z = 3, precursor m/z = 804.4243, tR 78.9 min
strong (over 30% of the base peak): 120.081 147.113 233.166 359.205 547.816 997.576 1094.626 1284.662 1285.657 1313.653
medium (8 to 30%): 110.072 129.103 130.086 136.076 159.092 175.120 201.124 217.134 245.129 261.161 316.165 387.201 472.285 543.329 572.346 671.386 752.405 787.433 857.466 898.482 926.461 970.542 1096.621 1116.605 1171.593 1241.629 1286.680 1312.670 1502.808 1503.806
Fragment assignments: immonium F (120.081) | y(3) (359.205) | immonium W (159.092) | b(15)-NH3 2+ (926.461) | y(5) (543.329) | y(7) (857.466) | y(2)-NH3 (245.129) | b(11) (1312.670) | y(1) (175.120) | y(6) (671.386) | immonium H (110.072) | y(4) (472.285) | y(8) (970.542)
Possible identities:
* LLHPFMPFVTEELWQALPSR, 0.90
Molecular formula: C115H171N27O28S | Calculated mass: 2410.2508 Da | Precursor mass error: +0.1 ppm | Matched intensity: 34% | Bonds covered: 8 of 19 | Precursor neutral mass: 2410.251 Da

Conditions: The proteins were cleaved with trypsin. Fragmentation was done with HCD.